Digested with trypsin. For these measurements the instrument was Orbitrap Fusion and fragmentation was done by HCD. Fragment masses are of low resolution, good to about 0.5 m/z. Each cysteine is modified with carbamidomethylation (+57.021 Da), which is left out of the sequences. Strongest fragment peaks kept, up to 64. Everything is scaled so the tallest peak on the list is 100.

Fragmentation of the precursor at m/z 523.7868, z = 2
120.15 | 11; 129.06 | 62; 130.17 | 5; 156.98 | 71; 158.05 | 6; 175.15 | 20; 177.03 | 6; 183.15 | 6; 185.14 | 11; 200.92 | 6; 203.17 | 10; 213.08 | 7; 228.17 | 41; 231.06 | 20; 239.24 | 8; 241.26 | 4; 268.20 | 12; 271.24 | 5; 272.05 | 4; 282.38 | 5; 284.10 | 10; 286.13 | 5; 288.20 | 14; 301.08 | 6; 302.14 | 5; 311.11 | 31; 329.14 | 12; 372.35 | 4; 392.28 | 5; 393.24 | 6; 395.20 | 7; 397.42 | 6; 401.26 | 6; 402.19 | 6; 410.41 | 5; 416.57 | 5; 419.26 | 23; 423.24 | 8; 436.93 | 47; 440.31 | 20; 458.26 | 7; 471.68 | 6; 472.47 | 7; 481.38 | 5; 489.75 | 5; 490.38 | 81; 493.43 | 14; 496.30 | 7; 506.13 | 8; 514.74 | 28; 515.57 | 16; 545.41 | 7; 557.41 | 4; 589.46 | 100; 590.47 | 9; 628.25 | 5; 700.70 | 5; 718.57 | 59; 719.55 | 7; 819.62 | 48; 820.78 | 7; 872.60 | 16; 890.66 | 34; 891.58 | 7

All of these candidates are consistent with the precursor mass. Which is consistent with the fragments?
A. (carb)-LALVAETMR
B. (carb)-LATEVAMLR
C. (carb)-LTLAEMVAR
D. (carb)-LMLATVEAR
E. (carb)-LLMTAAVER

Option B, (carb)-LATEVAMLR. How many b and y ions match? 9 for A, 16 for B, 5 for C, 7 for D and 6 for E.

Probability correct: 0.90
Interpreted peaks:
ion	m/z
y1	175.15
y2	288.20
y3	419.26
y4	490.38
y5	589.46
y6	718.57
y7	819.62
y7++	410.41
y8	890.66
b1	156.98
b2	228.17
b3	329.14
b4	458.26
b5	557.41
b6	628.25
b8	872.60
y2-NH3	271.24
b3-H2O	311.11
b4-H2O	440.31
a1	129.06
precursor-H2O++	514.74
y5 isotope	590.47
y6 isotope	719.55
y7 isotope	820.78
y8 isotope	891.58